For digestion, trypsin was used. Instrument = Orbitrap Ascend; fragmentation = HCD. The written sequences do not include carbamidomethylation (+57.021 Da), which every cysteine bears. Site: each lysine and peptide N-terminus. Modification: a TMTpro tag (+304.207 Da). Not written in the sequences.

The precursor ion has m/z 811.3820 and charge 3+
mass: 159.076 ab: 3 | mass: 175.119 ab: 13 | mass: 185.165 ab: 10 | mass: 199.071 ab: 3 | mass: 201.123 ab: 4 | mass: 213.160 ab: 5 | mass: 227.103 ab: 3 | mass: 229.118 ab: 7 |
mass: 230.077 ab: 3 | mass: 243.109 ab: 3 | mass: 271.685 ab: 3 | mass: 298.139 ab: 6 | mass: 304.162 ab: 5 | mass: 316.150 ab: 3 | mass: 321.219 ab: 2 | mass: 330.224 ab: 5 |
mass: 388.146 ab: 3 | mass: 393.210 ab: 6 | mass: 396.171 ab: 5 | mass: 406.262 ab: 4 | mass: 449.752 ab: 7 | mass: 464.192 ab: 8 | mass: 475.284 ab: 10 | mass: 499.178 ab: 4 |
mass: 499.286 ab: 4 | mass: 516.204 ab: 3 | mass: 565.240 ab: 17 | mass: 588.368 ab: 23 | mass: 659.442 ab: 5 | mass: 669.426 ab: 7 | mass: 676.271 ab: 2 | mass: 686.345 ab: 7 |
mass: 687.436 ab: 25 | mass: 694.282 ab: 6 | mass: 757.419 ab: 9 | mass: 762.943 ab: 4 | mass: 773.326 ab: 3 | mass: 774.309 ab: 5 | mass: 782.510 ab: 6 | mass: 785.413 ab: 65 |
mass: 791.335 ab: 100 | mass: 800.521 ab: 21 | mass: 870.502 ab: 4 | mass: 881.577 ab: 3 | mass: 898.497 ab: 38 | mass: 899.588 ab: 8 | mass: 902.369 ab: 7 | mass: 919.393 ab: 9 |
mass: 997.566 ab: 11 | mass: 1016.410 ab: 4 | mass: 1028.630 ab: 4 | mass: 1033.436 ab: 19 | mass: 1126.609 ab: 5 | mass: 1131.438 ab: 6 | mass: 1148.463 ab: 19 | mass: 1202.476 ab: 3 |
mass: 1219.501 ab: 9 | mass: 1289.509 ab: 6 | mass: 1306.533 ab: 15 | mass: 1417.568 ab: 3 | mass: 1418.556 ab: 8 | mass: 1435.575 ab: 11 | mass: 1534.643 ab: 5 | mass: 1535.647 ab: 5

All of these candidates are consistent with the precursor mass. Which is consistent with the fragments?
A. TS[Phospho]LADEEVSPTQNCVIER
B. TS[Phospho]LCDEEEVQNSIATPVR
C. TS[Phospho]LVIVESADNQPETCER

The peptide is TS[Phospho]LVIVESADNQPETCER (C). Per candidate, the matched b and y ions number 4 for A, 4 for B and 20 for C.

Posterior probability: 98%
Assignments: y1 (175.119) | y2 (304.162) | y3 (464.192) | y4 (565.240) | y5 (694.282) | y6 (791.335) | y6²⁺ (396.171) | y7 (919.393) | y8 (1033.436) | y9 (1148.463) | y10 (1219.501) | y11 (1306.533) | y12 (1435.575) | y13 (1534.643) | b1 (406.262) | b3 (686.345) | b4 (785.413) | b5 (898.497) | b6 (997.566) | b7 (1126.609) | y5-H2O (676.271) | y6-H2O (773.326) | y6-NH3 (774.309) | y7-NH3 (902.369) | y8-NH3 (1016.410) | y9-NH3 (1131.438) | y10-NH3 (1202.476) | y11-NH3 (1289.509) | y12-H2O (1417.568) | y12-NH3 (1418.556) | b2-H3PO4 (475.284) | b3-H3PO4 (588.368) | b4-H3PO4 (687.436) | b5-H3PO4 (800.521) | b6-H3PO4 (899.588) | b7-H3PO4 (1028.630) | a4 (757.419) | a5 (870.502) | SA internal (159.076) | LV-CO internal (185.165) | VE-CO internal (201.123) | LV internal (213.160) | PE internal (227.103) | VE internal (229.118) | DN internal (230.077) | NQ internal (243.109) | VES-H2O internal (298.139) | VES internal (316.150) | SADN internal (388.146) | y13 iso1 (1535.647)